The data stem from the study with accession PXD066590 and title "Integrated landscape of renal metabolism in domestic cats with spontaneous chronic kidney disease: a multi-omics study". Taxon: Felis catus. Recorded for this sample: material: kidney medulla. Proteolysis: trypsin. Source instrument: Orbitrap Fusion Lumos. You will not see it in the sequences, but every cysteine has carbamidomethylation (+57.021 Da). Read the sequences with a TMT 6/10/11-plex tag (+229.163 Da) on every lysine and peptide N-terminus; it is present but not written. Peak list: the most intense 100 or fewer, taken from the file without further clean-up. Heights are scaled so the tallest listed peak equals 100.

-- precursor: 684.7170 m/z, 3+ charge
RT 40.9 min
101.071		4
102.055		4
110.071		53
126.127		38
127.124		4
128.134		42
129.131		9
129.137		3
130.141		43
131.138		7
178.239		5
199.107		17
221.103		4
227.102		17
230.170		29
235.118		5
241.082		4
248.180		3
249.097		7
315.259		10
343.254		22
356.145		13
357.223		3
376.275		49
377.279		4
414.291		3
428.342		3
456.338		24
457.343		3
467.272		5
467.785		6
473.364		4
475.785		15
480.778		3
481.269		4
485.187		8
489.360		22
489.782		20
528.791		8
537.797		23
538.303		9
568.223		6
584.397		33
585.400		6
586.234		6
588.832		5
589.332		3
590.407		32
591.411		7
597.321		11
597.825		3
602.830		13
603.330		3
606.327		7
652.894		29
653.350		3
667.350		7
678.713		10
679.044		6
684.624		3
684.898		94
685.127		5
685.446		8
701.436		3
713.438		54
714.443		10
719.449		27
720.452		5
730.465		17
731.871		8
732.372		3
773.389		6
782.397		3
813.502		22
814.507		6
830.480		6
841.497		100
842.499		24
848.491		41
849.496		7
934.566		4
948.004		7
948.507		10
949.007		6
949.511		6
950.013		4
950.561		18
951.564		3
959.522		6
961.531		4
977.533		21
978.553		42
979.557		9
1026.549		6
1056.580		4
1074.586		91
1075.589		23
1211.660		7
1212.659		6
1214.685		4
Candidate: LIQEQHPEEETIK
Confidence: 99%
Chemical formula: C85[13C]8H152N20[15N]2O29 | Theoretical neutral mass: 2051.1305 Da | Precursor mass error: -0.6 ppm | Intensity explained: 81% | Bond coverage: 12 of 12 | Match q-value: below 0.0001 | Protein's organism: Felis catus | Observed mass: 2051.129 Da
Assigned peaks: 101.071 -> Q immonium | 102.055 -> E immonium | 110.071 -> H immonium | 126.127 -> reporter | 127.124 -> reporter | 128.134 -> reporter | 129.131 -> reporter | 129.137 -> reporter | 130.141 -> reporter | 131.138 -> reporter | 199.107 -> int(PE-CO) | 227.102 -> int(PE) | 230.170 -> tag ion | 235.118 -> int(HP) | 315.259 -> a1 | 343.254 -> b1 | 356.145 -> int(PEE) | 376.275 -> y1 | 377.279 -> y1 M+1 | 428.342 -> a2 | 456.338 -> b2 | 457.343 -> b2 M+1 | 480.778 -> b6-H2O++ | 481.269 -> b6-NH3++ | 485.187 -> int(PEEE) | 489.360 -> y2 | 489.782 -> b6++ | 528.791 -> y7-H2O++ | 537.797 -> y7++ | 538.303 -> y7++ M+1 | 584.397 -> b3 | 585.400 -> b3 M+1 | 586.234 -> int(PEEET) | 590.407 -> y3 | 591.411 -> y3 M+1 | 597.321 -> y8-H2O++ | 597.825 -> y8-H2O++ M+1 | 602.830 -> b8++ | 603.330 -> b8++ M+1 | 606.327 -> y8++ | 667.350 -> b9++ | 678.713 -> precursor-H2O+++ | 679.044 -> precursor-H2O+++ M+1 | 685.446 -> a4 | 701.436 -> y4-H2O | 713.438 -> b4 | 714.443 -> b4 M+1 | 719.449 -> y4 | 720.452 -> y4 M+1 | 731.871 -> b10++ | 732.372 -> b10++ M+1 | 773.389 -> b11-H2O++ | 782.397 -> b11++ | 813.502 -> a5 | 814.507 -> a5 M+1 | 830.480 -> y5-H2O | 841.497 -> b5 | 842.499 -> b5 M+1 | 848.491 -> y5 | 849.496 -> y5 M+1 | 950.561 -> a6 | 951.564 -> a6 M+1 | 959.522 -> y6-H2O | 961.531 -> b6-NH3 | 977.533 -> y6 | 978.553 -> b6 | 979.557 -> b6 M+1 | 1056.580 -> y7-H2O | 1074.586 -> y7 | 1075.589 -> y7 M+1